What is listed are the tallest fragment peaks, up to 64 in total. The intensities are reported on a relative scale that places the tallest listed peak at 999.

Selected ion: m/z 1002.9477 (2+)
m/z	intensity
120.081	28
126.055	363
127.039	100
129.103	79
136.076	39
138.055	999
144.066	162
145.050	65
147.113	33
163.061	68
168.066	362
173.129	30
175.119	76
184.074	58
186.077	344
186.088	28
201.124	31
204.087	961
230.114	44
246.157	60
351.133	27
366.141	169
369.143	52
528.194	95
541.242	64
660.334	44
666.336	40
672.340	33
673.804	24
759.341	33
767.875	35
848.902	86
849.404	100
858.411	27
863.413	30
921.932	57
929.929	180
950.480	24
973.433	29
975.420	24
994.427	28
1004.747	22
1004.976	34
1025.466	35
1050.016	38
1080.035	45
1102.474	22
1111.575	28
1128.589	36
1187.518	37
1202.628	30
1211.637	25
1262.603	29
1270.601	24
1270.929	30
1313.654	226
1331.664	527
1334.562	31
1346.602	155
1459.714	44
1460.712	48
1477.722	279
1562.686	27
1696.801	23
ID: AGQDASEPFEDVSHSSDAR (good, 90%)
Modified residues: none | Elemental formula: C81H121N25O35 | Calculated monoisotopic mass: 2003.8457 Da | Share of listed intensity explained: 7% | Bonds covered: 8 of 18 | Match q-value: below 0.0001 | Source protein: Cytochrome b5 (A0A8R2API1) | Organism: Bombyx mori
Assignments: 120.08: imm F | 175.12: y1 | 246.16: y2 | 673.80: y12(2+) | 759.34: y7 | 858.41: y8 | 973.43: y9 | 994.43: parent-17(2+) | 1102.47: y10 | 1346.60: y12 | 1562.69: y14

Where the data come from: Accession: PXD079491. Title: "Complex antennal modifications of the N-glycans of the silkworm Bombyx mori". The sample was sourced from Bombyx mori. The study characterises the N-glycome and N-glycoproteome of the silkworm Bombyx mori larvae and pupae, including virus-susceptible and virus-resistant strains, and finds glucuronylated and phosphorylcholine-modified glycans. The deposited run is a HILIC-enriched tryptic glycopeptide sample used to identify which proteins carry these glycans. The sample: extract: HILIC glycopeptide enrichment, trypsin in-solution digest. The enzyme used for digestion was trypsin. Fragment spectra were generated by HCD and measured on Q Exactive HF.